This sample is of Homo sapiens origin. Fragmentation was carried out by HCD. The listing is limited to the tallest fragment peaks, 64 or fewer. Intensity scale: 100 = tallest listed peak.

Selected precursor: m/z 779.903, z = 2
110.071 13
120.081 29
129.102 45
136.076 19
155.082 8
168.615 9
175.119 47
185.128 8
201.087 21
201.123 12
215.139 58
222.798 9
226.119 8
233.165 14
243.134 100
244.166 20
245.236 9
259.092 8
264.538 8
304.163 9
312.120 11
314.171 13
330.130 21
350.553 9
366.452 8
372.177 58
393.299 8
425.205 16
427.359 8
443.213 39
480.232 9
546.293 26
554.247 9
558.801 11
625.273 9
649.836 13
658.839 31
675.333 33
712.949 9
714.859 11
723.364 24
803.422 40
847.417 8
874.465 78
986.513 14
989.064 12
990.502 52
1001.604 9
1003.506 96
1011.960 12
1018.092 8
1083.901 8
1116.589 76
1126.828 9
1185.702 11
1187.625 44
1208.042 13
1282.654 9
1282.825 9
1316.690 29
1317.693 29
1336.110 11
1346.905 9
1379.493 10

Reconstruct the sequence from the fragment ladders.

The neutral mass is 1557.791 Da for the 2+ precursor at m/z 779.903.

y series read C-terminus first; origin at water plus a proton (19.018):
y1 175.119: +156.101 = R
y2 304.163: +129.044 = E
y4 546.293: +242.130 = a gap that fits E + L/I, or K + N (order open)
y5 675.333: +129.040 = E
y6 803.422: +128.089 = K
y7 874.465: +71.043 = A
y8 1003.506: +129.041 = E
y9 1116.589: +113.083 = L/I
y10 1187.625: +71.036 = A
Subtract the last y ion from the whole peptide (MH+): 371.17 = an open gap

b series (read from the N-terminus; start 1.007, a proton):
b2 243.134: +242.127 = a gap that fits E + L/I, or K + N (order open)
b3 372.177: +129.043 = E
b4 443.213: +71.036 = A

Result: {242.127}EALEAKE{242.130}ER, incomplete where a mass is shown. I and L are not distinguished.

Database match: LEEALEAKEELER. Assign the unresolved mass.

Gap 242.127 -> LE (242.127)
Gap 242.130 -> EL (242.127)
The peptide's calculated mass is 1557.789 Da.

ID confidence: firm, 99%
Peak identities: 175.119 -> y1 +R, 304.163 -> y2 +E, 546.293 -> y4 +EL, 675.333 -> y5 +E, 803.422 -> y6 +K, 874.465 -> y7 +A, 1003.506 -> y8 +E, 1116.589 -> y9 +L, 558.801 -> y9 2+, 1187.625 -> y10 +A, 658.839 -> y11 2+ +E, 723.364 -> y12 2+ +E, 243.134 -> b2 +LE, 372.177 -> b3 +E, 443.213 -> b4 +A, 649.836 -> y11-H2O 2+, 425.205 -> b4-H2O, 215.139 -> a2, 185.128 -> internal-AL, 201.087 -> internal-EA, 259.092 -> internal-EE, 312.120 -> internal-EEA-H2O, 314.171 -> internal-EAL, 330.130 -> internal-EEA